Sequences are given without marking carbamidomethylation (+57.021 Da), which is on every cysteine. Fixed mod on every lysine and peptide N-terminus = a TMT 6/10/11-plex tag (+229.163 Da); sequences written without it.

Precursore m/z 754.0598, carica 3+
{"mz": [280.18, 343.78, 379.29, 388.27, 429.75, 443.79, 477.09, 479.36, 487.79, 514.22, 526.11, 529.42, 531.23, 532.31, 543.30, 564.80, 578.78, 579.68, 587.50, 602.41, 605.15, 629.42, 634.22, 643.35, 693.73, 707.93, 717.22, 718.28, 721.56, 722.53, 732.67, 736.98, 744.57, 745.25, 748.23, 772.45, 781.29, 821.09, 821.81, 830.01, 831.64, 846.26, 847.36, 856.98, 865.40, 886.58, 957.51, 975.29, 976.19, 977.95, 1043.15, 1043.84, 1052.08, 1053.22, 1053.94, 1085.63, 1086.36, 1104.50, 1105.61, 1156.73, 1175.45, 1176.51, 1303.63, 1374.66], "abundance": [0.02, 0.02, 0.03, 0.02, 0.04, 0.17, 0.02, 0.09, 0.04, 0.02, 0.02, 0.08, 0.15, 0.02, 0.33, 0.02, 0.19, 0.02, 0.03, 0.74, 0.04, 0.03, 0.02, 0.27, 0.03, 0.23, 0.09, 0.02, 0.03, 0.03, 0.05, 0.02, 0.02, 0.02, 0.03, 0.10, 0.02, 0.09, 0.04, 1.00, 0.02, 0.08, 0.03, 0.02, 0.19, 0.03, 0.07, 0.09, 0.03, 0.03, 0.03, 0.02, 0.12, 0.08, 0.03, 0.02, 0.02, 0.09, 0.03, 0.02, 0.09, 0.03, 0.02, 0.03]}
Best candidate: KVAEAQAEEEDAPQMR (high, 99%)
Theoretical neutral mass: 2259.1571 Da | Precursor error: +0.2 ppm | Matched intensity: 82% | Bonds covered: 13 of 15 | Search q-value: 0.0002 | Protein: Periodic tryptophan protein 1 (PAPYR_5150, A0ABQ8UIM8) | Neutral mass: 2259.158 Da | Order taken from the database: P13-Q14, M15-R16
Marked peaks: b11++ 830.01; y5 602.41; b6++ 543.30; b8++ or y11-H2O++ 643.35; b9++ 707.93; b12++ 865.40; b7++ 578.78; b4++ 443.79; y4 531.23; b10++ 772.45; y8 975.29; b5++ or y8-H2O++ 479.36; y6 717.22; y10 1175.45; b11-H2O++ 821.09; y9 1104.50; y7 846.26; b5 957.51; y7 13C 847.36; b3++ 379.29; y10 13C 1176.51; y12 1374.66; b4 886.58; b1 587.50; b14++ 977.95; y9 13C 1105.61; y8 13C 976.19; y4 13C 532.31; b7 1156.73; b2++ 343.78; y6 13C 718.28; b6 1085.63

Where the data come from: Source species: Paratrimastix pyriformis. Conditions of this sample: material: cells; tmt channels: differential centrifugation subcellular fractions (LOPIT). The digesting enzyme was trypsin. Recorded with CID fragmentation (instrument: Orbitrap Fusion). Fragment tolerance: 0.5 m/z.